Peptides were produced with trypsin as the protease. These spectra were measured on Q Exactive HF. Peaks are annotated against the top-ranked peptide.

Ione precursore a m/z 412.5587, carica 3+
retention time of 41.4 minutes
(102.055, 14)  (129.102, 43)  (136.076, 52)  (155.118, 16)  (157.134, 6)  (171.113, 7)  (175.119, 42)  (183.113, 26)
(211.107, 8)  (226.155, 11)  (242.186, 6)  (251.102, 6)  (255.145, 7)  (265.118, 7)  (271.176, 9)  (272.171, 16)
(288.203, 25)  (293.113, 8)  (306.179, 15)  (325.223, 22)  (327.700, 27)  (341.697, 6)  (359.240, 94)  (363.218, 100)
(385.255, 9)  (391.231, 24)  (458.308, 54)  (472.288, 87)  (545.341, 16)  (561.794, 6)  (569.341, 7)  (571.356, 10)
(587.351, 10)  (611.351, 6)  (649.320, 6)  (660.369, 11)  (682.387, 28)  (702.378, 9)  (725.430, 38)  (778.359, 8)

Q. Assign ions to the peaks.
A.
175.12 → y1
271.18 → y2-NH3
288.20 → y2
359.24 → y3
458.31 → y4
545.34 → y5
778.36 → b7

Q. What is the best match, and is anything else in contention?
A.
1. NMLFQGSVALR (0.98)

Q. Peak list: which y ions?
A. y1, y2, y3, y4 and y5.

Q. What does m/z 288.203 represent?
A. Peak m/z 288.203 -> y2: the last 2 residues (LR), charge 1+.

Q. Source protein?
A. ARHGAP20 PH domain-containing protein (1700003H04Rik, Q9D4E1), residues 17 to 27.

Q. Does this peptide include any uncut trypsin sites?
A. Zero missed sites.